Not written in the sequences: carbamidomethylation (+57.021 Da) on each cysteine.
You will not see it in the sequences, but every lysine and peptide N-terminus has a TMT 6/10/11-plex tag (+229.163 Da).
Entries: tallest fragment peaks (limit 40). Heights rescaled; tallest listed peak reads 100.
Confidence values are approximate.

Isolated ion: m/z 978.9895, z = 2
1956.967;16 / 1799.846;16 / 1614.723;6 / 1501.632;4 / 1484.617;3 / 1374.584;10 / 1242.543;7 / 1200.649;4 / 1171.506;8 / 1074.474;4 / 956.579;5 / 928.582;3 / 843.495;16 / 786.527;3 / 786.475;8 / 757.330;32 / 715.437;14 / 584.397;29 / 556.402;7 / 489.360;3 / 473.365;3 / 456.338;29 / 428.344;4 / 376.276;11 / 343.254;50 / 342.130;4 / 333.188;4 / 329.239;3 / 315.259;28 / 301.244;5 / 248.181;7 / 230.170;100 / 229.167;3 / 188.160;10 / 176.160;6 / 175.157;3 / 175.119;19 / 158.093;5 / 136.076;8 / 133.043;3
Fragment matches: 175.119 -> y1 +R, 333.188 -> y3 +SA, 757.330 -> y6 +CYT, 1171.506 -> y10, 1242.543 -> y11 +A, 1501.632 -> y13 +QM, 1614.723 -> y14 +L, 343.254 -> b1 +L, 456.338 -> b2 +L, 584.397 -> b3 +Q, 715.437 -> b4 +M, 786.475 -> b5 +A, 843.495 -> b6 +G, 956.579 -> b7 +I, 1200.649 -> b9 +ED, 158.093 -> y1-NH3, 1484.617 -> y13-NH3, 315.259 -> a1, 428.344 -> a2, 556.402 -> a3, 928.582 -> a7, 1956.967 -> precursor, 133.043 -> imm. C(cam), 136.076 -> imm. Y, 230.170 -> whole tag
Sequence: LLQMAGIEDCYTSAR
Conf.: 0.99
Calculated monoisotopic mass: 1955.9648 Da
Error: -0.2 ppm
Explained intensity: 82%
Bonds covered: 10 of 14
Neutral mass: 1955.964 Da
Order not fixed by the main ion series: E8-D9, C10-T12, S13-A14

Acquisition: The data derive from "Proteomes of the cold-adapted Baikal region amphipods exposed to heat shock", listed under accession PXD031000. The sample: organism: Eulimnogammarus verrucosus; material: whole body; mixed conditions: heat shock (24.6 °C, 24 h), control 6 °C before and after exposition, pooled reference. Protein cleavage by trypsin. Measurements were performed with Q Exactive as the instrument. Processing: isotope clusters collapsed and converted to charge 1; other peaks left as measured.